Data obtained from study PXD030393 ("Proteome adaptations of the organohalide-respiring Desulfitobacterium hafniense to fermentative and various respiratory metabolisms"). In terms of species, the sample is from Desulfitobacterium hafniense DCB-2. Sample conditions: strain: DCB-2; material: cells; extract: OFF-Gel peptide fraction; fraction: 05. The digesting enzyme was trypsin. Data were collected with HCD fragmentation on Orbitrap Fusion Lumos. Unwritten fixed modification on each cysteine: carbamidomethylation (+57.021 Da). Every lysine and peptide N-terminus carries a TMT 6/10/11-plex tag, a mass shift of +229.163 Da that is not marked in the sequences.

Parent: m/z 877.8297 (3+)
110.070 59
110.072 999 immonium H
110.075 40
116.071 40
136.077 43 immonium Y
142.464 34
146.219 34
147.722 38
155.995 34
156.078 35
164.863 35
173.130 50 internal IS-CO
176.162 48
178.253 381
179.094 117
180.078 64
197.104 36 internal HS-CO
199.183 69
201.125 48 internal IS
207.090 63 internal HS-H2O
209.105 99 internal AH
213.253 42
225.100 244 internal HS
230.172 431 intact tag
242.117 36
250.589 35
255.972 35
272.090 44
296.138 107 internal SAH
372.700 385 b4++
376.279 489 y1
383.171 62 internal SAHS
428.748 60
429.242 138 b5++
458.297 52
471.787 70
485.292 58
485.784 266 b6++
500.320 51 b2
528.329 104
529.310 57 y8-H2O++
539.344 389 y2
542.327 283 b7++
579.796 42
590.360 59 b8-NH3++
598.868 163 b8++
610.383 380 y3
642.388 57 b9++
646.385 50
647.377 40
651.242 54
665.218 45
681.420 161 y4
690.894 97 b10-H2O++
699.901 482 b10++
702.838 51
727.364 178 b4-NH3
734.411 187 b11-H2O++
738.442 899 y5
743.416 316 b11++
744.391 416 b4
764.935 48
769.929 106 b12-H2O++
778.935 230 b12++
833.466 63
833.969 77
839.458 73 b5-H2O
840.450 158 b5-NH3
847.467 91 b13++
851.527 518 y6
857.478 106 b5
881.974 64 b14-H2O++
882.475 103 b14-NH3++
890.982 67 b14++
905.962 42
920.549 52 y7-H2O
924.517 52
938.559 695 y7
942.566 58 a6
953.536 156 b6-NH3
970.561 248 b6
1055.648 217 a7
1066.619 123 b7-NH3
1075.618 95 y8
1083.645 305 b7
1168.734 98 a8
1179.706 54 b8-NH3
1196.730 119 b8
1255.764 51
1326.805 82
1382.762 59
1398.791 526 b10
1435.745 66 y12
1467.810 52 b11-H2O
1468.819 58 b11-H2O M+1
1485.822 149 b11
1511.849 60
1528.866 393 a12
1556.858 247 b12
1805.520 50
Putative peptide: NREDILLISDSAHSIGAAYK (prob. 0.99)
Formula: C110[13C]8H193N29[15N]2O36
Calculated mass: 2630.4434 Da
Explained intensity: 84%
Bonds covered: 17 of 19
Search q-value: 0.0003
Observed mass: 2630.467 Da
Residues the ladder does not order: N1-R2, E3-D4